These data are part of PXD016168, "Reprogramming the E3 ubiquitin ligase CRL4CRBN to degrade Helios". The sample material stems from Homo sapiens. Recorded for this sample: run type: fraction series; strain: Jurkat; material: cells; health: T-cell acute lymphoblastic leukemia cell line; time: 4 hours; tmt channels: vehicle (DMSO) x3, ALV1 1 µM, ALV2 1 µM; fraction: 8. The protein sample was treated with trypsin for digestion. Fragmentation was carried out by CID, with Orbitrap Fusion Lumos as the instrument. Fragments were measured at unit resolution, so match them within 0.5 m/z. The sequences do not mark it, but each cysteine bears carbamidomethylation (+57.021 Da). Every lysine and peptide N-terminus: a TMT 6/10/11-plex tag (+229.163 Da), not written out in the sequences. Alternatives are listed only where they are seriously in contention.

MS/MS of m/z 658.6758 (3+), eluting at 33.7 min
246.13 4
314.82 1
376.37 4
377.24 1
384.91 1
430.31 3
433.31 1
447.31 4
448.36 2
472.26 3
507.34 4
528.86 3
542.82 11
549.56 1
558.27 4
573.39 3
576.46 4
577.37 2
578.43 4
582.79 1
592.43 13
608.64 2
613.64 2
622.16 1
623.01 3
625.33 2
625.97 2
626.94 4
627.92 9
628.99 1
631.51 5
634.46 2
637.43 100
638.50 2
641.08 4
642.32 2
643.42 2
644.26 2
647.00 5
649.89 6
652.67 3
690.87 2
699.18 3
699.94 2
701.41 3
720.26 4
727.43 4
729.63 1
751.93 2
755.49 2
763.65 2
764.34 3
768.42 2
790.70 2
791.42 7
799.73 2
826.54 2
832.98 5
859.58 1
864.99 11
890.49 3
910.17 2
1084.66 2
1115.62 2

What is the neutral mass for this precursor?
1973.006 Da = 3 × (m/z − 1.00728).

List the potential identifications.
RLEACPGAVAM[Oxidation]TPEAR
Match probability: 99%

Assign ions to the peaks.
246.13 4 y2+
314.82 1 ?
376.37 4 ?
377.24 1 ?
384.91 1 ?
430.31 3 ?
433.31 1 ?
447.31 4 ?
448.36 2 ?
472.26 3 y4+
507.34 4 ?
528.86 3 ?
542.82 11 b8++
549.56 1 ?
558.27 4 y11++
573.39 3 y5+
576.46 4 ?
577.37 2 ?
578.43 4 ?
582.79 1 ?
592.43 13 b9++
608.64 2 ?
613.64 2 ?
622.16 1 ?
623.01 3 ?
625.33 2 ?
625.97 2 ?
626.94 4 ?
627.92 9 b10++
628.99 1 ?
631.51 5 ?
634.46 2 ?
637.43 100 ?
638.50 2 ?
641.08 4 ?
642.32 2 ?
643.42 2 ?
644.26 2 ?
647.00 5 ?
649.89 6 ?
652.67 3 ?
690.87 2 ?
699.18 3 ?
699.94 2 ?
701.41 3 b11++
720.26 4 y6+
727.43 4 ?
729.63 1 ?
751.93 2 b12++
755.49 2 ?
763.65 2 ?
764.34 3 ?
768.42 2 ?
790.70 2 ?
791.42 7 ?
799.73 2 ?
826.54 2 ?
832.98 5 ?
859.58 1 ?
864.99 11 b14++
890.49 3 y8+
910.17 2 ?
1084.66 2 b8+
1115.62 2 ?

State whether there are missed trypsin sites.
1 missed, following R1.